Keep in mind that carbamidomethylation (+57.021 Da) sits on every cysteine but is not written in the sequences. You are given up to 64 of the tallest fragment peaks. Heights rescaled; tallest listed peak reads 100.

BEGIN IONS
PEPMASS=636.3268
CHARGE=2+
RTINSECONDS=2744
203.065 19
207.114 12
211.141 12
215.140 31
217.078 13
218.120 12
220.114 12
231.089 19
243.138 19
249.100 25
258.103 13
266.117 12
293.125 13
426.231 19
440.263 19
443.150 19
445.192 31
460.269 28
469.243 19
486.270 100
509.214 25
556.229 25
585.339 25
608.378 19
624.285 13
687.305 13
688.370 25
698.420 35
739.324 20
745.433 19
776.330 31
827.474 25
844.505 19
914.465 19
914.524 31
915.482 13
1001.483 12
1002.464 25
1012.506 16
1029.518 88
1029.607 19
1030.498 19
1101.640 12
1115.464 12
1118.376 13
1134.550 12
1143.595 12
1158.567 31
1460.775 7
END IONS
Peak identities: {"486.270": "y4", "585.339": "y5 +V", "698.420": "y6 +L", "827.474": "y7 +E", "1029.518": "y9 +DS", "1158.567": "y10 +E", "243.138": "b2 +LE", "445.192": "b4 +DS", "469.243": "y4-NH3", "1012.506": "y9-NH3", "556.229": "b5-H2O", "215.140": "a2", "203.065": "internal DS"}
Top hit: LEDSELVPVDR (confidence 0.99)
PTMs: none; Chemical formula: C54H90N14O21; Intensity explained: 43%; Bond coverage: 6 of 10; Order not shown by the fragments: D3-S4, P8-R11

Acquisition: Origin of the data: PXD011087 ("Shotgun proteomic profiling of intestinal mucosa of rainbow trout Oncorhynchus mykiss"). In terms of species, the sample is from Oncorhynchus mykiss. Experimental condition: material: posterior intestinal mucosa; treatment: Yersinia ruckeri biotype 2 (A7959-11) bath exposure; time: 3 days post exposure; extract: FASP tryptic digest. Proteins were cut into peptides with trypsin. What were the spectra measured on? TripleTOF 5600.